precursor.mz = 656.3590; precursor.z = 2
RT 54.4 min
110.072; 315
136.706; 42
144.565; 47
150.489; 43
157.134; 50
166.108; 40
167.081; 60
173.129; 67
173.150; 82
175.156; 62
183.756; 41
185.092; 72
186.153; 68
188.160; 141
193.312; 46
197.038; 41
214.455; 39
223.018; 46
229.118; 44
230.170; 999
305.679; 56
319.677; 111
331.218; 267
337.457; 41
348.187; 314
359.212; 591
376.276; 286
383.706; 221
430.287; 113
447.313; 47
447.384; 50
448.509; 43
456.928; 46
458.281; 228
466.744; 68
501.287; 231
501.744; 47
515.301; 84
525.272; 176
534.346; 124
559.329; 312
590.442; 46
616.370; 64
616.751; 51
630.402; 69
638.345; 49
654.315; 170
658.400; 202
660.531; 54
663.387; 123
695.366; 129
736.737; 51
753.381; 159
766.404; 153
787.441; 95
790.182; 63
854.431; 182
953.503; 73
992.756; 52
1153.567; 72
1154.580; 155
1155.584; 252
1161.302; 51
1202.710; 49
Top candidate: [TMT6plex]-EVTVEC[Methylthio]K[TMT6plex], secure, 99%
Modifications: a TMT 6/10/11-plex tag on the N-terminus, methylthio (MMTS) blocking on C6 and a TMT 6/10/11-plex tag on K7
Elemental formula: C50[13C]8H100N10[15N]2O17S2
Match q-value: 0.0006
Source protein: Sodium/potassium-transporting ATPase subunit beta-3 (ATP1B3, Q9GLC3)
Residues: 245-251
Order not fixed by the main ion series: none
Peaks accounted for:
110.072; 315 <unknown>
136.706; 42 <unknown>
144.565; 47 <unknown>
150.489; 43 <unknown>
157.134; 50 <unknown>
166.108; 40 <unknown>
167.081; 60 <unknown>
173.129; 67 <unknown>
173.150; 82 <unknown>
175.156; 62 <unknown>
183.756; 41 <unknown>
185.092; 72 <unknown>
186.153; 68 <unknown>
188.160; 141 <unknown>
193.312; 46 <unknown>
197.038; 41 <unknown>
214.455; 39 <unknown>
223.018; 46 <unknown>
229.118; 44 <unknown>
230.170; 999 <tag ion>
305.679; 56 <unknown>
319.677; 111 <unknown>
331.218; 267 <a1>
337.457; 41 <unknown>
348.187; 314 <unknown>
359.212; 591 <b1>
376.276; 286 <y1>
383.706; 221 <unknown>
430.287; 113 <a2>
447.313; 47 <unknown>
447.384; 50 <unknown>
448.509; 43 <unknown>
456.928; 46 <unknown>
458.281; 228 <b2>
466.744; 68 <unknown>
501.287; 231 <unknown>
501.744; 47 <unknown>
515.301; 84 <unknown>
525.272; 176 <y2>
534.346; 124 <unknown>
559.329; 312 <b3>
590.442; 46 <unknown>
616.370; 64 <unknown>
616.751; 51 <unknown>
630.402; 69 <a4>
638.345; 49 <unknown>
654.315; 170 <y3>
658.400; 202 <b4>
660.531; 54 <unknown>
663.387; 123 <unknown>
695.366; 129 <unknown>
736.737; 51 <unknown>
753.381; 159 <y4>
766.404; 153 <unknown>
787.441; 95 <b5>
790.182; 63 <unknown>
854.431; 182 <y5>
953.503; 73 <y6>
992.756; 52 <unknown>
1153.567; 72 <unknown>
1154.580; 155 <unknown>
1155.584; 252 <unknown>
1161.302; 51 <unknown>
1202.710; 49 <unknown>

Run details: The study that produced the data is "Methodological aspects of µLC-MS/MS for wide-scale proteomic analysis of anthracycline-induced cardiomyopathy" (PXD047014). Sample from Oryctolagus cuniculus. Recorded for this sample: strain: New Zealand White; material: left ventricular myocardium; tmt channels: daunorubicin-treated and saline control, 3 animals each. The digestion used trypsin. Instrument: Q Exactive; fragmentation: HCD.